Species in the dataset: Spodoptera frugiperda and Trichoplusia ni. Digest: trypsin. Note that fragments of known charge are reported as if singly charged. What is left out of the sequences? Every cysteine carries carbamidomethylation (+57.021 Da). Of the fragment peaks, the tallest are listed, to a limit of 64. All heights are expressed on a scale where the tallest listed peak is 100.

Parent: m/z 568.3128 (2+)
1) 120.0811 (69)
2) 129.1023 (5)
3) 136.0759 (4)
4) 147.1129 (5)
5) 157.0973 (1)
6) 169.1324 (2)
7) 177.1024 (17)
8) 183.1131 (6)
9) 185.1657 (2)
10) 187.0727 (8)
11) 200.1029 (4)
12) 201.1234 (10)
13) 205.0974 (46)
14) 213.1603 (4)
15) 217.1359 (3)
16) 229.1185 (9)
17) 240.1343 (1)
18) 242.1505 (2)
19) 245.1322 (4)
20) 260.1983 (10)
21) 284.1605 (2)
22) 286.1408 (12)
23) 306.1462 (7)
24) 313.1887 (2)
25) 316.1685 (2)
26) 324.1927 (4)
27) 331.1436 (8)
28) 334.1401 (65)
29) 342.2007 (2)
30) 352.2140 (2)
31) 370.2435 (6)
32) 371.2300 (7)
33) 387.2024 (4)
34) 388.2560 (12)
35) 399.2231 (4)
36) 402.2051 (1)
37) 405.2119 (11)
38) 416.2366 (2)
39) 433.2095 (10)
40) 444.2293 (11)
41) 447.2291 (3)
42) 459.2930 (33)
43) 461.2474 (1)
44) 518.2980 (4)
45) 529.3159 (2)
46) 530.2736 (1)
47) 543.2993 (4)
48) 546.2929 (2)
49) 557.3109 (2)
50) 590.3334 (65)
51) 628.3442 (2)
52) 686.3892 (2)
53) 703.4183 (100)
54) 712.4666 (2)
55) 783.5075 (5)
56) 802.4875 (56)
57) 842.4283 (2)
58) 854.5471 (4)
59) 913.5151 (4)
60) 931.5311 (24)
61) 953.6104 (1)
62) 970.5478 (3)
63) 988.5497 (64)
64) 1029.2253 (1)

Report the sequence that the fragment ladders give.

A precursor at m/z 568.3128 with charge 2+ means a neutral mass of 1134.611 Da.

y ladder from the C-terminus, baseline water + proton = 19.018:
y1 147.1129: +128.0951 = K
y2 260.1983: +113.0854 = L/I
y3 388.2560: +128.0577 = Q
y4 459.2930: +71.0370 = A
y5 590.3334: +131.0404 = M
y6 703.4183: +113.0849 = L/I
y7 802.4875: +99.0692 = V
y8 931.5311: +129.0436 = E
y9 988.5497: +57.0186 = G
Going from the last y ion to the whole peptide (MH+): 147.07 = F

b series, N-terminal end first, starting from the mass of a proton (1.007):
b2 205.0974: +204.0901 = a gap that could be F + G
b3 334.1401: +129.0427 = E
b4 433.2095: +99.0694 = V
b5 546.2929: +113.0834 = L/I

Peptide: FGEVLMAQLK | calculated mass: 1134.611 Da. The masses do not tell L from I, so that choice is not read from the ladders.

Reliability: 99%
Marked peaks: 120.0811 immonium F | 129.1023 y1-H2O | 147.1129 y1 | 177.1024 a2 | 185.1657 int. VL-CO | 187.0727 int. GE | 200.1029 int. AQ | 201.1234 int. EV-CO | 205.0974 b2 | 213.1603 int. VL | 217.1359 int. LM-CO | 229.1185 int. EV | 242.1505 int. QL | 245.1322 int. LM | 260.1983 y2 | 286.1408 int. GEV | 306.1462 a3 | 313.1887 int. AQL | 316.1685 int. LMA | 324.1927 int. EVL-H2O | 331.1436 int. MAQ | 334.1401 b3 | 342.2007 int. EVL | 352.2140 y6 2+ | 370.2435 y3-H2O | 371.2300 y3-NH3 | 388.2560 y3 | 399.2231 int. GEVL | 405.2119 a4 | 433.2095 b4 | 444.2293 int. LMAQ | 459.2930 y4 | 518.2980 a5 | 546.2929 b5 | 590.3334 y5 | 686.3892 y6-NH3 | 703.4183 y6 | 802.4875 y7 | 913.5151 y8-H2O | 931.5311 y8 | 970.5478 y9-H2O | 988.5497 y9